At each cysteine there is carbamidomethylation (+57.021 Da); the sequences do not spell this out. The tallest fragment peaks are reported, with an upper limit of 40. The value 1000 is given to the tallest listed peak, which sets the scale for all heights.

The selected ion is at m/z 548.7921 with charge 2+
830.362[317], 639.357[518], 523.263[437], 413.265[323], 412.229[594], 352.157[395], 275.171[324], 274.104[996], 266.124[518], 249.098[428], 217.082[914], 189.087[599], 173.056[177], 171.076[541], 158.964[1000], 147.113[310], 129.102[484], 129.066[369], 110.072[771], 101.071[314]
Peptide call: TDGALVQHQK - 0.99
Modified residues: none; Precursor mass error: +2.2 ppm; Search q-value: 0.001; Protein match: Fatty acid-binding protein 5 (Fabp5, P55053); Location: 90-99; Neutral mass: 1095.570 Da; Cleavage: one end was not made by the enzyme
What each peak is: 101.071 Q immonium, 110.072 H immonium, 129.066 internal GA, 129.102 y1-H2O, 147.113 y1, 173.056 internal DG, 189.087 a2, 217.082 b2, 266.124 internal QH, 274.104 b3, 275.171 y2, 412.229 y3, 523.263 y4-NH3, 639.357 y5

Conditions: The sample under study is from Rattus norvegicus. The sample: method: nanoLC-MS/MS, data-dependent acquisition, label-free. Enzyme used for proteolysis: trypsin.